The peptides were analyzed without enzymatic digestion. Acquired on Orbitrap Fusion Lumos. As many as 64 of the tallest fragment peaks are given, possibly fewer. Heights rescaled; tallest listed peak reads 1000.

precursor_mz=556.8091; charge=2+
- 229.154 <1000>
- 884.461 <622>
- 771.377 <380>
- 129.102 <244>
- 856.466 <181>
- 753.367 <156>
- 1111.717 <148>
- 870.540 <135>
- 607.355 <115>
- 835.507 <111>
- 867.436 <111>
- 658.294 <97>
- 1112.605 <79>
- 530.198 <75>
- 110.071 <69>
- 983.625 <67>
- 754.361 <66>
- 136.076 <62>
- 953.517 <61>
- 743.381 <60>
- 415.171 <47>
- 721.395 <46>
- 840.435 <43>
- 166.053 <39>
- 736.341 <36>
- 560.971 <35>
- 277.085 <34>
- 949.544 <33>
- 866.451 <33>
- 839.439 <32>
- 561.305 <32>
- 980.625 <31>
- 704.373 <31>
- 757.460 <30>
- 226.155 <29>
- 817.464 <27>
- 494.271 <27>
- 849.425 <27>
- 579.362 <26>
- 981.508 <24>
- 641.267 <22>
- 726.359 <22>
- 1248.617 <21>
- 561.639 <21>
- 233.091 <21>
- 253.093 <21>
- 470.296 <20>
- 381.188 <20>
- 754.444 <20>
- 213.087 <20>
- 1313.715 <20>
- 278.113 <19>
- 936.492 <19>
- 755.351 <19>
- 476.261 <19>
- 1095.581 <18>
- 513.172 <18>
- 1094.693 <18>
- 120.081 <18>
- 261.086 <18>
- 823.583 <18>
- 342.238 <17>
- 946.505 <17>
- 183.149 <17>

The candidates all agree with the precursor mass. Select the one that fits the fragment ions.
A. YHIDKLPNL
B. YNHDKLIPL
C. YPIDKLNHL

YNHDKLIPL, listed as B. Ion types: b and y; matched: 2 for A, 11 for B and 2 for C.

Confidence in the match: secure, 99%
Matched peaks: 229.154 (y2); 884.461 (b7); 771.377 (b6); 856.466 (a7); 753.367 (b6-18); 835.507 (y7); 867.436 (b7-17); 658.294 (b5); 1112.605 (precursor); 530.198 (b4); 110.071 (imm H); 136.076 (imm Y); 953.517 (a8); 743.381 (a6); 415.171 (b3); 949.544 (y8); 866.451 (b7-18); 494.271 (internal-HDKL); 981.508 (b8); 641.267 (b5-17); 253.093 (internal-HD); 470.296 (internal-DKLI); 381.188 (internal-HDK); 278.113 (b2); 513.172 (b4-17); 261.086 (b2-17); 342.238 (y3)